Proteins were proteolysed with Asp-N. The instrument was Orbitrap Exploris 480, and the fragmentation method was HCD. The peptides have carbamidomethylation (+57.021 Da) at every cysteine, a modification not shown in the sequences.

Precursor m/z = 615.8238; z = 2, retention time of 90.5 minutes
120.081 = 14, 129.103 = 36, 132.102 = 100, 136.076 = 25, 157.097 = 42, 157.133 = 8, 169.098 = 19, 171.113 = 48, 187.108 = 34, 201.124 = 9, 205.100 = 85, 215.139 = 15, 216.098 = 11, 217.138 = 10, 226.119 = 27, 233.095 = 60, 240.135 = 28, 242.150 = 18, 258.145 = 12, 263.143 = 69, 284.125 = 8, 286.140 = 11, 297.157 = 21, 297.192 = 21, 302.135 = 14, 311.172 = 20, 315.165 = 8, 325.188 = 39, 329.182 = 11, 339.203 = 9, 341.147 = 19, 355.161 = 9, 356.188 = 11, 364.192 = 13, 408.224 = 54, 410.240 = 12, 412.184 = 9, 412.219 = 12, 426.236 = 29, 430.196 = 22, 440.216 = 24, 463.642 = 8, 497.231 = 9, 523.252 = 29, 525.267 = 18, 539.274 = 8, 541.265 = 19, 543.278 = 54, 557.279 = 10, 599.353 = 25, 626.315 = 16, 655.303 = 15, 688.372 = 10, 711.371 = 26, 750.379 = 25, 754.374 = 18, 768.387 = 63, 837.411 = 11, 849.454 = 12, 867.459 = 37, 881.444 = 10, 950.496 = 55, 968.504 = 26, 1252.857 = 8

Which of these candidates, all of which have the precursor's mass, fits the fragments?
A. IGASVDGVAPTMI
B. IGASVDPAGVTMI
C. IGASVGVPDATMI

Pick B, IGASVDPAGVTMI. Matches (b and y ions) = 10 for A, 12 for B and 8 for C.

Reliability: very high, 99%
Assignments:
132.102 → y1 +I
263.143 → y2 +M
364.192 → y3 +T
688.372 → y7
171.113 → b2 +IG
242.150 → b3 +A
329.182 → b4 +S
543.278 → b6 +VD
711.371 → b8 +PA
768.387 → b9 +G
867.459 → b10 +V
968.504 → b11 +T
311.172 → b4-H2O
410.240 → b5-H2O
525.267 → b6-H2O
750.379 → b9-H2O
849.454 → b10-H2O
950.496 → b11-H2O
216.098 → int GAS
226.119 → int PAG
240.135 → int ASV-H2O
258.145 → int ASV
284.125 → int DPA
302.135 → int SVD
315.165 → int GASV
325.188 → int PAGV
341.147 → int DPAG
426.236 → int PAGVT
557.279 → int PAGVTM